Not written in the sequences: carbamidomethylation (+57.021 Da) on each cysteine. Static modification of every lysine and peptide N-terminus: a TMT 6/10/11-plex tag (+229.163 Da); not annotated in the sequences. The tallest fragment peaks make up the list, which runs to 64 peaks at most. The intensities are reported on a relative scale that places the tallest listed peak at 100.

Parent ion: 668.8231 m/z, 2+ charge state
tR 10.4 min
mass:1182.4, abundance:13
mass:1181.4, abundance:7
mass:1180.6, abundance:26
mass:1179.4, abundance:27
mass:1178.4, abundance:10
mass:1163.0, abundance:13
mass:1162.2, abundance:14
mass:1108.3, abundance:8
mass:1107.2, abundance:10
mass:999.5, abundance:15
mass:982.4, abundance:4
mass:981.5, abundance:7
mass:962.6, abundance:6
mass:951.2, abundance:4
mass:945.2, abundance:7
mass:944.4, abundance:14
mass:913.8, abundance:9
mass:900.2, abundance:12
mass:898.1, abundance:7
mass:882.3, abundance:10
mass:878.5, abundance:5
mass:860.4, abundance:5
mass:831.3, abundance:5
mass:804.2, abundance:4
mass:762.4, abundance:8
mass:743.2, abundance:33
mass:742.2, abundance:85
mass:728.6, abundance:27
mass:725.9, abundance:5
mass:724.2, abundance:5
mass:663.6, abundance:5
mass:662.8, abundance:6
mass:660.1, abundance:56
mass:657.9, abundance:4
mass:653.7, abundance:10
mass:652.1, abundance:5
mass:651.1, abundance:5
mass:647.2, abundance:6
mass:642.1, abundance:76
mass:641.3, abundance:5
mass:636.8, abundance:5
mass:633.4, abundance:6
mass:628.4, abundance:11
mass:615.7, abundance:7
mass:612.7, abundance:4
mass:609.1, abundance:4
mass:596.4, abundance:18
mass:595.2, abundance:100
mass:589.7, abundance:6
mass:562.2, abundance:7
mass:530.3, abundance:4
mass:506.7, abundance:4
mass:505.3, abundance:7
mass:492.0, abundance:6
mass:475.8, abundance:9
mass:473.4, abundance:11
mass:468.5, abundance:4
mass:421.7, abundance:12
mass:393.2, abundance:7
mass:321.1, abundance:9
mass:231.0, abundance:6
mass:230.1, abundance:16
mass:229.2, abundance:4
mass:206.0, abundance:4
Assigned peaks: y2-NH3 321.1; b1 393.2; b3 595.2; b3 iso1 596.4; prec-H2O 2+ 660.1; y6-H2O 724.2; y6 742.2; y6 iso1 743.2; b6-H2O 882.3; b6 900.2; y8 944.4; b7 999.5; b8 1162.2
Rank 1: YSDMSSVYR (near certain, 99%)
Error: -1.2 ppm; Matched intensity: 44%; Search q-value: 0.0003; Protein: BMP-2-inducible protein kinase (BMP2K, Q9NSY1); Residues: 813-821; Species: Homo sapiens; Stretches of unproven order: S2-D3, M4-S6

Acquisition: In terms of species, the sample is from Homo sapiens. The sample: material: cells (streptavidin-enriched proximity-labeled proteins); genotype: doxycycline-inducible AT1R-APEX overexpression; extract: biotin-streptavidin enrichment; method: TMT multiplexed labeling, Orbitrap. Digestion protease: trypsin. Fragmentation | CID. Low-resolution MS/MS; allow 0.5 m/z on fragment masses.